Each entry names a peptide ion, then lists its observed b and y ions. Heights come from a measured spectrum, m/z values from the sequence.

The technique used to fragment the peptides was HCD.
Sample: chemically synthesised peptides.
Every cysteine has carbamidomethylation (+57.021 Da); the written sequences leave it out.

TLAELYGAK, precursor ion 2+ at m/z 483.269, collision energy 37
147.113, int 260 "y1"
215.139, int 639 "b2"
218.150, int 230 "y2"
275.171, int 849 "y3"
286.176, int 90 "b3"
415.219, int 10 "b4"
438.235, int 799 "y4"
551.319, int 440 "y5"
680.361, int 240 "y6"
751.398, int 999 "y7"
864.483, int 50 "y8"

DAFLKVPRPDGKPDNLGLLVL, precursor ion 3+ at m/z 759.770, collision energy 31
132.102, int 333 "y1"
187.071, int 182 "b2"
231.170, int 454 "y2"
334.140, int 726 "b3"
447.224, int 212 "b4"
464.274, int 91 "b8++"
570.314, int 515 "b10++"
575.319, int 61 "b5"
674.387, int 999 "b6"
711.399, int 91 "b13++"
768.912, int 91 "b14++"
802.462, int 91 "y15++"
825.934, int 182 "b15++"
882.476, int 182 "b16++"
910.986, int 182 "b17++"
916.044, int 121 "y17++"
967.528, int 333 "b18++"
1024.070, int 242 "b19++"

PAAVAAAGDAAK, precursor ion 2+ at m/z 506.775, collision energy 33
147.113, int 150 "y1"
169.097, int 659 "b2"
218.150, int 100 "y2"
240.134, int 999 "b3"
289.187, int 280 "y3"
339.203, int 270 "b4"
404.214, int 140 "y4"
410.240, int 120 "b5"
461.235, int 200 "y5"
481.277, int 70 "b6"
532.273, int 220 "y6"
552.314, int 30 "b7"
603.310, int 370 "y7"
674.347, int 779 "y8"
724.362, int 10 "b9"
773.415, int 310 "y9"
795.400, int 10 "b10"
844.452, int 460 "y10"
915.489, int 280 "y11"

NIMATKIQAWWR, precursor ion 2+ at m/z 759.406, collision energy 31
175.119, int 140 "y1"
228.134, int 999 "b2"
359.175, int 430 "b3"
361.198, int 130 "y2"
430.212, int 160 "b4"
494.280, int 80 "y7++"
531.260, int 100 "b5"
544.804, int 110 "y8++"
547.278, int 150 "y3"
580.322, int 150 "y9++"
618.315, int 230 "y4"
645.842, int 549 "y10++"
659.354, int 30 "b6"
702.384, int 80 "y11++"
746.373, int 480 "y5"
772.439, int 90 "b7"
859.457, int 639 "y6"
900.497, int 30 "b8"
971.534, int 30 "b9"
987.552, int 340 "y7"
1088.600, int 509 "y8"
1159.637, int 549 "y9"
1290.678, int 549 "y10"

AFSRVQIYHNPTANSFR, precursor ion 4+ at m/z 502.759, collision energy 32
175.119, int 160 "y1"
219.113, int 240 "b2"
231.627, int 20 "b4++"
322.187, int 130 "y2"
345.190, int 30 "b6++"
396.704, int 320 "y7++"
401.732, int 10 "b7++"
406.212, int 30 "b10+++"
409.219, int 340 "y3"
453.725, int 50 "y8++"
462.246, int 30 "b4"
483.241, int 20 "y12+++"
522.255, int 140 "y9++"
523.262, int 539 "y4"
551.793, int 110 "b9++"
561.314, int 30 "b5"
568.297, int 20 "y14+++"
594.299, int 649 "y5"
597.308, int 939 "y15+++"
603.786, int 40 "y10++"
608.815, int 380 "b10++"
646.331, int 380 "y16+++"
657.341, int 20 "b11++"
660.328, int 40 "y11++"
689.373, int 60 "b6"
695.347, int 170 "y6"
707.865, int 60 "b12++"
743.383, int 20 "b13++"
792.400, int 999 "y7"
802.457, int 40 "b7"
906.443, int 220 "y8"
965.520, int 70 "b8"
1043.502, int 30 "y9"
1102.579, int 20 "b9"

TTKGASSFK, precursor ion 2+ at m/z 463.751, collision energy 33
147.113, int 290 "y1"
203.103, int 130 "b2"
294.181, int 130 "y2"
331.198, int 10 "b3"
362.703, int 290 "y7++"
381.213, int 70 "y3"
413.227, int 170 "y8++"
459.256, int 10 "b5"
468.245, int 90 "y4"
539.282, int 100 "y5"
546.288, int 10 "b6"
596.304, int 999 "y6"
633.320, int 40 "b7"
724.399, int 509 "y7"
825.446, int 60 "y8"

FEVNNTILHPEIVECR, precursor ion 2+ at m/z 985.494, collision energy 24
175.119, int 40 "y1"
277.118, int 90 "b2"
335.150, int 120 "y2"
376.187, int 30 "b3"
464.192, int 60 "y3"
520.253, int 20 "y8++"
563.261, int 100 "y4"
604.273, int 30 "b5"
676.345, int 70 "y5"
683.861, int 40 "y11++"
705.320, int 60 "b6"
740.882, int 70 "y12++"
797.904, int 130 "y13++"
805.387, int 30 "y6"
818.404, int 70 "b7"
847.438, int 250 "y14++"
902.440, int 999 "y7"
911.959, int 20 "y15++"
931.488, int 70 "b8"
1039.499, int 549 "y8"
1068.547, int 470 "b9"
1152.583, int 340 "y9"
1265.667, int 120 "y10"
1294.643, int 20 "b11"
1366.715, int 60 "y11"
1407.727, int 50 "b12"
1480.758, int 40 "y12"
1506.795, int 30 "b13"
1635.838, int 40 "b14"

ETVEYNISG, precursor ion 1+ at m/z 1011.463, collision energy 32
231.098, int 371 "b2"
330.166, int 685 "b3"
459.209, int 999 "b4"
622.272, int 314 "b5"
736.315, int 385 "b6"
849.399, int 442 "b7"

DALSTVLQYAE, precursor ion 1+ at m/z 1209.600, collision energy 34
148.060, int 136 "y1"
187.071, int 212 "b2"
219.098, int 166 "y2"
300.155, int 999 "b3"
382.161, int 242 "y3"
387.187, int 303 "b4"
488.235, int 212 "b5"
510.219, int 121 "y4"
587.304, int 666 "b6"
623.304, int 91 "y5"
700.388, int 257 "b7"
722.372, int 15 "y6"
828.446, int 76 "b8"
991.509, int 121 "b9"

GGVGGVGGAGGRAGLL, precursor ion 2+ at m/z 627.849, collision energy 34
115.050, int 20 "b2"
132.102, int 10 "y1"
214.119, int 120 "b3"
245.186, int 10 "y2"
271.140, int 90 "b4"
328.162, int 170 "b5"
427.230, int 40 "b6"
529.346, int 10 "y5"
586.367, int 40 "y6"
643.389, int 220 "y7"
714.426, int 100 "y8"
771.447, int 250 "y9"
828.469, int 999 "y10"
882.454, int 10 "b12"
927.537, int 110 "y11"
984.559, int 120 "y12"
1041.580, int 150 "y13"